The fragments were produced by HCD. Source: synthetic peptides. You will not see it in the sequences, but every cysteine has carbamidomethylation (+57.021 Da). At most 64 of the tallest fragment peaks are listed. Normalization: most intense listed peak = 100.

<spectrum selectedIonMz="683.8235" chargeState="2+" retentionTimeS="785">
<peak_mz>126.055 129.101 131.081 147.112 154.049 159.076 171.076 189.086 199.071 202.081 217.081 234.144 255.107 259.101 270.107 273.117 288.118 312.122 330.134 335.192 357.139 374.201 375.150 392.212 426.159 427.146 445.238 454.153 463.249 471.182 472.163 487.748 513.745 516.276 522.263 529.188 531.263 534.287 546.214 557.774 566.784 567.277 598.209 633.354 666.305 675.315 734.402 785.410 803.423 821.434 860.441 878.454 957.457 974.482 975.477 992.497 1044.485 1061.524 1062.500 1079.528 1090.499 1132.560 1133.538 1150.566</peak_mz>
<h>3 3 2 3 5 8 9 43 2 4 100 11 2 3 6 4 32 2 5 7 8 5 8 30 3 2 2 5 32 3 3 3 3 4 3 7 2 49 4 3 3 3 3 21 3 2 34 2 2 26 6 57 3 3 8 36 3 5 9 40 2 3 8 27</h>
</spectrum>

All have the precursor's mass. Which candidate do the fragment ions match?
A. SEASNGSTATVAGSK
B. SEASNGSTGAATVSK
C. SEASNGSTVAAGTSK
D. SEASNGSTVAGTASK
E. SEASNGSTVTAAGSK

It is C, SEASNGSTVAAGTSK. Compare the matched b and y ions: 13 for A, 13 for B, 17 for C, 15 for D and 14 for E.

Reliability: 99%
Peak annotations:
129.101,y1-H2O
131.081,int AS-CO
147.112,y1
159.076,int AS
189.086,a2
199.071,b2-H2O
202.081,int SN
217.081,b2
234.144,y2
255.107,int ASN-H2O
259.101,int SNG
270.107,b3-H2O
273.117,int ASN
288.118,b3
335.192,y3
357.139,b4-H2O
374.201,y4-H2O
375.150,b4
392.212,y4
445.238,y5-H2O
463.249,y5
471.182,b5-H2O
472.163,b5-NH3
487.748,y11-H2O++
516.276,y6-H2O
529.188,b6-NH3
531.263,y12-H2O++
534.287,y6
546.214,b6
566.784,y13-H2O++
567.277,y13-NH3++
633.354,y7
675.315,precursor-NH3++
734.402,y8
803.423,y9-H2O
821.434,y9
860.441,y10-H2O
878.454,y10
974.482,y11-H2O
975.477,y11-NH3
992.497,y11
1061.524,y12-H2O
1062.500,y12-NH3
1079.528,y12
1132.560,y13-H2O
1133.538,y13-NH3
1150.566,y13